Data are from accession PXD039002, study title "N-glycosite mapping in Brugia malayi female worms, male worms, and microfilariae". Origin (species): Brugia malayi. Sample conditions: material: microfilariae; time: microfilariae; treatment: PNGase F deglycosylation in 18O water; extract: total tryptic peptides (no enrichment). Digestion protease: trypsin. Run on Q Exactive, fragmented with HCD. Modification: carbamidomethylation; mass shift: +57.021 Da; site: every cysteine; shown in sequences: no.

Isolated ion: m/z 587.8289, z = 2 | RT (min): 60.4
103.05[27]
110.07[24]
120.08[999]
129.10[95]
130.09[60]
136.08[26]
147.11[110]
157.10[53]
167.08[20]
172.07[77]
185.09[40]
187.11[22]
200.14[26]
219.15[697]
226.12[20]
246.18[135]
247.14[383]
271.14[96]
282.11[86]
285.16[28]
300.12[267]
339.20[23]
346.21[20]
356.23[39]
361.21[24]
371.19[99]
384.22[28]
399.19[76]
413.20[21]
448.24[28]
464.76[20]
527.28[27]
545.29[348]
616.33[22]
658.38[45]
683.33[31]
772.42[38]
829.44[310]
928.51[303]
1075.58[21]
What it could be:
#1 VFVGNLPSDVK - 0.99
PTMs: none | Formula: C54H87N13O16 | Precursor mass error: +3.3 ppm | Share of listed intensity explained: 93% | Bond coverage: 10 of 10 | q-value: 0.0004 | Species: Brugia malayi | Residues the ladder does not order: none
Marked peaks: 120.08 (imm F) | 219.15 (a2) | 247.14 (b2) | 545.29 (y5) | 829.44 (y8) | 928.51 (y9) | 300.12 (internal PSD) | 246.18 (y2) | 147.11 (y1) | 271.14 (internal VGN) | 129.10 (y1-H2O) | 282.11 (internal PSD-H2O) | 172.07 (internal GN) | 399.19 (internal PSDV) | 130.09 (y1-NH3) | 157.10 (internal VG) | 658.38 (y6) | 185.09 (internal PS) | 772.42 (y7) | 285.16 (internal GNL) | 448.24 (y4) | 384.22 (internal VGNL) | 527.28 (y5-H2O) | 361.21 (y3) | 413.20 (internal LPSD) | 1075.58 (y10) | 464.76 (y9(2+)) | 346.21 (b3) | 167.08 (internal PS-H2O)